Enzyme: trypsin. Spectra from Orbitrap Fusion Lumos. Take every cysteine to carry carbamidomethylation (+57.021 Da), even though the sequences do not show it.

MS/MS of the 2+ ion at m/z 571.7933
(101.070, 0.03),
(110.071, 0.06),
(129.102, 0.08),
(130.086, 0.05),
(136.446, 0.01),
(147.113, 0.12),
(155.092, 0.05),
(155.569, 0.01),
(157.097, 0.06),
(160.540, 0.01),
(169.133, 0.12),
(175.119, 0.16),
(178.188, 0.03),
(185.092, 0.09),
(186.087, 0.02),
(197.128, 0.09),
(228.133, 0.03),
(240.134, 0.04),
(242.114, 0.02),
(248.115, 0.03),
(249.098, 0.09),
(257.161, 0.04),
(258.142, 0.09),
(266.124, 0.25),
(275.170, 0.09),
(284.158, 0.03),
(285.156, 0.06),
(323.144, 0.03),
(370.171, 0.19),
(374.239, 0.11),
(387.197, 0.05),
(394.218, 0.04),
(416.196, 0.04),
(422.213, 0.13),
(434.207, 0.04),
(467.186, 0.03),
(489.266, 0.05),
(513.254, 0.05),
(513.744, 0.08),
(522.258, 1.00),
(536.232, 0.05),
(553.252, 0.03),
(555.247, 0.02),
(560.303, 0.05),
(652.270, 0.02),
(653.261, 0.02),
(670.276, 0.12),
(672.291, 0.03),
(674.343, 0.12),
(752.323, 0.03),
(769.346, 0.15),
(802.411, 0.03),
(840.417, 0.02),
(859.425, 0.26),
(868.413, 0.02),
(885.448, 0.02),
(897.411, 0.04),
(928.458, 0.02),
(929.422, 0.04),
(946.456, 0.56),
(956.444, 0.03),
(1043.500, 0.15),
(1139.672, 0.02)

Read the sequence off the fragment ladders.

Neutral precursor mass: 1141.572 Da, from m/z 571.7933 at charge 2+.

The y series is read from the C-terminus and starts from water plus a proton (19.018):
y1 147.113: +128.095 = K
y2 275.170: +128.057 = Q
y3 374.239: +99.069 = V
y4 489.266: +115.027 = D
y5 560.303: +71.037 = A
y6 674.343: +114.040 = N
y7 802.411: +128.068 = Q
y8 859.425: +57.014 = G
y9 946.456: +87.031 = S
y10 1043.500: +97.044 = P
Remainder from the last y ion to MH+: 99.08 = V

b series (read from the N-terminus; start 1.007, a proton):
b2 197.128: +196.121 = possibly P + V
b3 284.158: +87.030 = S
b? 769.346: +485.188 = a stretch of undetermined residues
b? 868.413: +99.067 = V
The last b ion falls 256.16 short of MH+ minus water, which corresponds to possibly K + Q

With a calculated mass of 1141.573 Da, VPSGQNADVQK is the matched peptide.

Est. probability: 99%
Fragment assignments: 101.070 immonium Q, 129.102 y1-H2O, 130.086 y1-NH3, 147.113 y1, 157.097 internal-PS-CO, 169.133 a2, 185.092 internal-PS, 186.087 internal-GQ, 197.128 b2, 228.133 internal-VQ, 242.114 internal-PSG, 257.161 y2-H2O, 258.142 y2-NH3, 275.170 y2, 284.158 b3, 370.171 internal-PSGQ, 374.239 y3, 489.266 y4, 513.254 y10-H2O++, 513.744 y10-NH3++, 522.258 y10++, 555.247 internal-PSGQNA, 560.303 y5, 674.343 y6, 752.323 b8-NH3, 769.346 b8, 802.411 y7, 840.417 a9, 859.425 y8, 868.413 b9, 929.422 y9-NH3, 946.456 y9, 1043.500 y10